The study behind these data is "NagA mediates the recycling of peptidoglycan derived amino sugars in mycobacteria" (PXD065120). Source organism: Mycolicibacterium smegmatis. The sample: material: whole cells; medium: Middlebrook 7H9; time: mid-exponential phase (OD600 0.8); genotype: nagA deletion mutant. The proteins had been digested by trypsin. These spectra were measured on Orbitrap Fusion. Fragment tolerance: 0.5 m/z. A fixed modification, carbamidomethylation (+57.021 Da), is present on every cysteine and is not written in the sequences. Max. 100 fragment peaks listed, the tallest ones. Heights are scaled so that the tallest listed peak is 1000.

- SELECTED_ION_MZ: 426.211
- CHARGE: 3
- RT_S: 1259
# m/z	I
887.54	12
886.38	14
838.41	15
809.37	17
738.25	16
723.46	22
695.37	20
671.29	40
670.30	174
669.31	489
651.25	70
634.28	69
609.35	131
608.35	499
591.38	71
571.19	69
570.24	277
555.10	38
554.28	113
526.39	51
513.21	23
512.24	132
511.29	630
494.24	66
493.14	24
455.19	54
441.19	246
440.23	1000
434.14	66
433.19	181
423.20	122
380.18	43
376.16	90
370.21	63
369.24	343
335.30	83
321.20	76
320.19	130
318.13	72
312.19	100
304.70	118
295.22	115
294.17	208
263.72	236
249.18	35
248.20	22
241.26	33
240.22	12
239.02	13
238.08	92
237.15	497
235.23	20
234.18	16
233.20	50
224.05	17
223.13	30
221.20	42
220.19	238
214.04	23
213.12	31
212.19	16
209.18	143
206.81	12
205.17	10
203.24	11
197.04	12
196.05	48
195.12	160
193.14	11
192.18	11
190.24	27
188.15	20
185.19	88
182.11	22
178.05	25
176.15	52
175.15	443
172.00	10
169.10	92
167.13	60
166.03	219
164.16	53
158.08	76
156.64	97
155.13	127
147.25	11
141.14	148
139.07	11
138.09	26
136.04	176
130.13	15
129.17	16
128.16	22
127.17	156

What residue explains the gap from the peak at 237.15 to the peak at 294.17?
A difference of 57.02 is observed; it matches glycine (G), residue mass 57.02.

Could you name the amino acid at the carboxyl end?
Arginine [R].

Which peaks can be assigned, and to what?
[(175.15, "y1 +R"), (312.19, "y2 +H"), (156.64, "y2++"), (369.24, "y3 +G"), (185.19, "y3++"), (440.23, "y4 +A"), (511.29, "y5 +A"), (608.35, "y6 +P"), (304.70, "y6++"), (723.46, "y7 +D"), (237.15, "b2 +VH"), (294.17, "b3 +G"), (554.28, "b5 +PY"), (669.31, "b6 +D"), (335.30, "b6++"), (158.08, "y1-NH3"), (423.20, "y4-NH3"), (494.24, "y5-NH3"), (209.18, "a2"), (136.04, "immonium Y"), (370.21, "y3 13C"), (441.19, "y4 13C"), (512.24, "y5 13C"), (555.10, "b5 13C"), (609.35, "y6 13C"), (670.30, "b6 13C")]

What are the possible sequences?
VHGPYDPAAGHR (firm)

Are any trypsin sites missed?
It has none.

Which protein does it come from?
Glycogen debranching enzyme GlgX (glgX, I7GFV2), residues 77 to 88.

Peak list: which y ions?
y1, y2, y3, y4, y5, y6 and y7.

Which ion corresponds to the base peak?
The signal at m/z 440.23 is annotated y4: the last 4 residues (AGHR), charge 1+.